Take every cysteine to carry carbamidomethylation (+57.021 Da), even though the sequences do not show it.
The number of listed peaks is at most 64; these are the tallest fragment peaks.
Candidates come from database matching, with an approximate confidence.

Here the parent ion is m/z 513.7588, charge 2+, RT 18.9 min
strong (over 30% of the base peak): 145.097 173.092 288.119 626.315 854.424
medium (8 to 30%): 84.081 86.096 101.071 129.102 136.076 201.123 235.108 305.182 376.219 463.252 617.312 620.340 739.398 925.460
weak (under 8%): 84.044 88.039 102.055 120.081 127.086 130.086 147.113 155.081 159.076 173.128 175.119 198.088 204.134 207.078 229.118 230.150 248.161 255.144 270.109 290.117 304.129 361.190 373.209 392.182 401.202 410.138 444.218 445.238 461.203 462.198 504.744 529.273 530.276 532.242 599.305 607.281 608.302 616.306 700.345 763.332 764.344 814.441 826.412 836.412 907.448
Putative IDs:
- TADIYSAGTK [secure, 99%]
PTMs: none
Calculated mass: 1025.5029 Da
Precursor mass error: +0.1 ppm
Protein match: 3-isopropylmalate dehydrogenase (KIW84_058357, A0A9D5AM99)
Organism: Pisum sativum
Order not shown by the fragments: none
Fragment ions:
145.097	a2
854.424	y8
626.315	y6
288.119	b3
173.092	b2
463.252	y5
739.398	y7
201.123	int(DI-28)
305.182	y3
376.219	y4
129.102	y1-18
136.076	imm. Y
925.460	y9
86.096	imm. L/I
84.081	imm. K-17
147.113	y1
836.412	y8-18
248.161	y2
608.302	y6-18
373.209	a4
130.086	y1-17
270.109	b3-18
229.118	int(DI)
392.182	int(DIY)
445.238	y5-18
401.202	b4
159.076	int(SA)
230.150	y2-18
907.448	y9-18
88.039	imm. D
155.081	b2-18

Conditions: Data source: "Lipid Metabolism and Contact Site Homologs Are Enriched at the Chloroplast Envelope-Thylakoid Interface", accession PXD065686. Origin (species): Lathyrus oleraceus. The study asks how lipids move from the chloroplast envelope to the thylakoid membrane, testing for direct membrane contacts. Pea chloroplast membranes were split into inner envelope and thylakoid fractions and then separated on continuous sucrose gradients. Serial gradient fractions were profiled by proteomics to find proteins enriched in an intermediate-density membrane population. The sample: material: chloroplast membrane fraction; extract: sucrose gradient membrane fraction, in-gel tryptic digest. Cleaved with trypsin. Mass spectrometer: Orbitrap Eclipse.